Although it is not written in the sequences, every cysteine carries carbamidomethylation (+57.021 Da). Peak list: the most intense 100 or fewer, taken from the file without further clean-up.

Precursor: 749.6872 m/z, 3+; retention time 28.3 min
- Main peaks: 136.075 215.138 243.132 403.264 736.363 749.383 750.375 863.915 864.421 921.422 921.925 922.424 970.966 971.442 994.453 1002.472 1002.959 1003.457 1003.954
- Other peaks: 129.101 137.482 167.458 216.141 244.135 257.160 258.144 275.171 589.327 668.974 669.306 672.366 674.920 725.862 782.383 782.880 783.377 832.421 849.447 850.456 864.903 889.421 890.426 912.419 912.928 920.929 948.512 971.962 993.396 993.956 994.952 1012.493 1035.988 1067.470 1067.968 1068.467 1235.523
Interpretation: LEYN(+0.98)YNSHNVYIM(+15.99)ADKQK
How sure: probable
Other possibilities: none
Mods: deamidation on N4 and oxidation on M13; Intensity explained: 78%; Backbone bonds with an ion: 11 of 17; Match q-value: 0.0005; Species: Aequorea victoria; Observed mass: 2246.040 Da; Order not shown by the fragments: N6-V10, A14-D15, Q17-K18
Labelled peaks: 275.171 [y2], 403.264 [y3], 589.327 [y5], 736.363 [y6], 849.447 [y7], 1012.493 [y8], 782.383 [y13^2], 863.915 [y14^2], 921.422 [y15^2], 1002.959 [y16^2], 668.974 [y16^3], 1067.470 [y17^2], 243.132 [b2], 1235.523 [b10], 129.101 [y1-H2O], 257.160 [y2-H2O], 258.144 [y2-NH3], 672.366 [y6-CH4SO], 832.421 [y7-NH3], 948.512 [y8-CH4SO], 750.375 [y13-CH4SO^2], 889.421 [y15-CH4SO^2], 912.419 [y15-H2O^2], 993.956 [y16-H2O^2], 994.453 [y16-NH3^2], 215.138 [a2], 136.075 [imm. Y], 216.141 [a2 M+1], 244.135 [b2 M+1], 669.306 [y16^3 M+1], 782.880 [y13^2 M+1], 783.377 [y13^2 M+2], 850.456 [y7 M+1], 864.421 [y14^2 M+1], 912.928 [y15-H2O^2 M+1], 921.925 [y15^2 M+1], 922.424 [y15^2 M+2], 994.952 [y16-NH3^2 M+1], 1003.457 [y16^2 M+1], 1003.954 [y16^2 M+2], 1067.968 [y17^2 M+1], 1068.467 [y17^2 M+2]

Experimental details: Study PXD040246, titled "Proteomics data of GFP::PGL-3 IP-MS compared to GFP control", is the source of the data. Organism(s): Caenorhabditis elegans. Sample conditions: material: embryos; treatment: heat stress (26 °C); extract: GFP-Trap immunoprecipitation. The peptides come from proteins digested with trypsin. The measurements used Orbitrap Exploris 480 as the mass spectrometer and HCD for fragmentation.